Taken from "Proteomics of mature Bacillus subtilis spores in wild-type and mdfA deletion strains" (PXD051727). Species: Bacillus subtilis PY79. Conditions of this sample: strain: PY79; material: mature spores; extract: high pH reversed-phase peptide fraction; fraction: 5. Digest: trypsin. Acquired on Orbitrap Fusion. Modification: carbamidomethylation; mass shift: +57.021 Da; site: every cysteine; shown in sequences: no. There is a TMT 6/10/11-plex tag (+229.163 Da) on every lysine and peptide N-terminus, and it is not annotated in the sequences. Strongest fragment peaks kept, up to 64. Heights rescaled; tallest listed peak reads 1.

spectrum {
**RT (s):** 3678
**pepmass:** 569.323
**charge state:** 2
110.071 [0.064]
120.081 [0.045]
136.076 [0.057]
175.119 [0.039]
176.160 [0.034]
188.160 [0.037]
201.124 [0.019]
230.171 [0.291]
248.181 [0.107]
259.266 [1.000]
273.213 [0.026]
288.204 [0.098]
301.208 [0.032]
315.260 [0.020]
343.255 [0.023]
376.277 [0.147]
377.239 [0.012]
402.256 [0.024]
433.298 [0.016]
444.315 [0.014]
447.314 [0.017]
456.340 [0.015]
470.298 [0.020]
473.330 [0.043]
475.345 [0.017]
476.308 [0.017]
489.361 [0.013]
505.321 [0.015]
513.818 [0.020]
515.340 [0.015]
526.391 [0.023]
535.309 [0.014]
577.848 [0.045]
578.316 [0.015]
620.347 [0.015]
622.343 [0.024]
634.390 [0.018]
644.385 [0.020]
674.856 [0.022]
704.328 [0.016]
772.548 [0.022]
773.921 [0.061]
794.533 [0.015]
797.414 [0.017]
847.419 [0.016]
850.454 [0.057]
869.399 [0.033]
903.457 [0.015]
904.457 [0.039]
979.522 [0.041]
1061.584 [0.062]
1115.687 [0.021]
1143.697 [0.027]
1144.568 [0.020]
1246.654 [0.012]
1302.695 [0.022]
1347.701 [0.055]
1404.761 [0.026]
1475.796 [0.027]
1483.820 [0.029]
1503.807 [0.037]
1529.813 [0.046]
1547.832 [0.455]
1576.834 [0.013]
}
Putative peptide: ASFSLDLR 90%
Modified residues: only the fixed ones
Formula: C48[13C]4H85N12[15N]O15
Calculated mass: 1136.6393 Da
Explained intensity: 17%
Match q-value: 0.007
From protein: Amidohydrolase AmhX (amhX, P54983)
Precursor neutral mass: 1136.631 Da
Peak assignments:
- 175.119: y1 +R
- 288.204: y2 +L
- 301.208: b1 +A
- 535.309: b3 +SF
- 622.343: b4 +S
- 850.454: b6 +LD
- 273.213: a1
- 120.081: imm. F
- 230.171: whole tag